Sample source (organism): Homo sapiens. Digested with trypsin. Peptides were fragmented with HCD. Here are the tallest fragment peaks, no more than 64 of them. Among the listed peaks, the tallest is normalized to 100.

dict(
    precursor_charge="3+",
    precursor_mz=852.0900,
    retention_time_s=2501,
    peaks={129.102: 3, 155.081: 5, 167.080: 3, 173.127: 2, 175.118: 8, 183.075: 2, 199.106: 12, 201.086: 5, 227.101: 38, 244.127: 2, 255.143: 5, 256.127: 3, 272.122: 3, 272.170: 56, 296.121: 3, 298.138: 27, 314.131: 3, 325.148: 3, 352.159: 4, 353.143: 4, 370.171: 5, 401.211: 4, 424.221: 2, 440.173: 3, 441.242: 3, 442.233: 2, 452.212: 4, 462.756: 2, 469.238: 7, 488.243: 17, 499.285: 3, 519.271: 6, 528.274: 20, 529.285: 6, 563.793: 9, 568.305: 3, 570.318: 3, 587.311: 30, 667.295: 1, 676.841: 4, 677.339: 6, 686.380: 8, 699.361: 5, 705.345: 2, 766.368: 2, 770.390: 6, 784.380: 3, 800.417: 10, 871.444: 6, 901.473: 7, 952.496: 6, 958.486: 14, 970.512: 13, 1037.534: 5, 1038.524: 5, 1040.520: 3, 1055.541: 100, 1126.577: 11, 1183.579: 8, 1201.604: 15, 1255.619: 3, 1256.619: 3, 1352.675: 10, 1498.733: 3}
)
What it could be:
* KELQAEATVSGSPEAPGTNVVSEPR selected as M+1 (highly likely)
Formula: C107H177N31O41; Taxon: Homo sapiens
Peak identities: 1055.541 -> y10, 272.170 -> y2, 227.101 -> int. PE, 587.311 -> y5, 298.138 -> int. PEA, 528.274 -> y10^2, 488.243 -> y4, 1201.604 -> b12, 958.486 -> y9, 970.512 -> b9, 199.106 -> int. PE-CO, 1126.577 -> y11, 1352.675 -> y13, 800.417 -> y7, 563.793 -> y11^2, 686.380 -> y6, 1183.579 -> b12-H2O, 175.118 -> y1, 901.473 -> y8, 469.238 -> int. PGTNV, 952.496 -> b9-H2O, 871.444 -> b8, 770.390 -> b7, 529.285 -> b10^2, 519.271 -> y10-H2O^2, 677.339 -> y13^2 M+1, 370.171 -> int. PGTN, 255.143 -> y2-NH3, 155.081 -> int. PG, 1038.524 -> y10-NH3, 699.361 -> b6, 1037.534 -> y10-H2O, 201.086 -> int. AE, 452.212 -> int. PEAPG, 676.841 -> y13^2, 401.211 -> y3, 256.127 -> int. PGT, 568.305 -> int. PGTNVV, 570.318 -> b5, 296.121 -> int. SPE-H2O, 314.131 -> int. SPE, 1498.733 -> b15, 499.285 -> b4, 1256.619 -> y12 M+1, 1255.619 -> y12, 272.122 -> int. AEA, 1040.520 -> b10-NH3, 705.345 -> b14-H2O^2, 183.075 -> int. AE-H2O, 442.233 -> y8-H2O^2, 244.127 -> int. VSG